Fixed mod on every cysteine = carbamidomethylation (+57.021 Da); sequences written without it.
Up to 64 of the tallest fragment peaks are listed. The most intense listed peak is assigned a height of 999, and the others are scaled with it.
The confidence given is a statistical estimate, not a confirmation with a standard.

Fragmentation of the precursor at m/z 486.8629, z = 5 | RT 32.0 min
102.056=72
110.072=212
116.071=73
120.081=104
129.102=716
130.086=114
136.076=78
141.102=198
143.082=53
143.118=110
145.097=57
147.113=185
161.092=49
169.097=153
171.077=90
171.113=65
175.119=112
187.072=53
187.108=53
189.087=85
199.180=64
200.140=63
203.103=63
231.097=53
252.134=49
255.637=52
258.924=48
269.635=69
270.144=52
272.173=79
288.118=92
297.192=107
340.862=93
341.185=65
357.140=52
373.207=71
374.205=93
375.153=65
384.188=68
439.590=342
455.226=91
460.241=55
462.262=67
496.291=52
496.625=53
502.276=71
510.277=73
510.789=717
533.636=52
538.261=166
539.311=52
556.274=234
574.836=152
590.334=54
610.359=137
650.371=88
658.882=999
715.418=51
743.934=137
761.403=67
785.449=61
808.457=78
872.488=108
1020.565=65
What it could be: {"APTANTASTEGLPAKPGSHTLRPR": "confident"}
Modifications: none | Elemental formula: C103H172N34O34 | Calculated mass: 2429.2775 Da | Bonds covered: 15 of 23 | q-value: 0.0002 | Protein: Serine/threonine-protein kinase MRCK gamma (CDC42BPG, Q6DT37) | Protein positions: 861-884 | Observed mass: 2429.278 Da
Ion assignments: y1 = 175.119, y2 = 272.173, y8++ = 462.262, y9 = 1020.565, y9++ = 510.789, y9+++ = 340.862, y10++ = 574.836, y11++ = 610.359, y12++ = 658.882, y12+++ = 439.590, y13++ = 715.418, y14++ = 743.934, y14+++ = 496.291, y15++ = 808.457, y15+++ = 539.311, b2 = 169.097, b3 = 270.144, b4 = 341.185, b5 = 455.226, b6 = 556.274, y9-NH3++ = 502.276, y12-NH3++ = 650.371, b3-H2O = 252.134, b6-H2O = 538.261, a2 = 141.102, internal GL-CO = 143.118, internal ST-CO = 161.092, internal ST-H2O = 171.077, internal GL = 171.113, internal EG = 187.072, internal ST = 189.087, internal AK = 200.140, internal TE-CO = 203.103, internal TE = 231.097, internal TEG = 288.118, internal PAK = 297.192, internal STEG = 375.153, internal PTAN = 384.188, imm. E = 102.056, imm. H = 110.072, y14+++ M+1 = 496.625

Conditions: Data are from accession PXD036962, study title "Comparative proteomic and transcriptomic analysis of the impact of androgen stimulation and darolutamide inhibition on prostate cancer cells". Sample species: Homo sapiens. The sample: strain: VCaP; material: prostate cancer cell line. For digestion, trypsin was used. Tandem mass spectra were obtained on Q Exactive Plus by means of HCD fragmentation.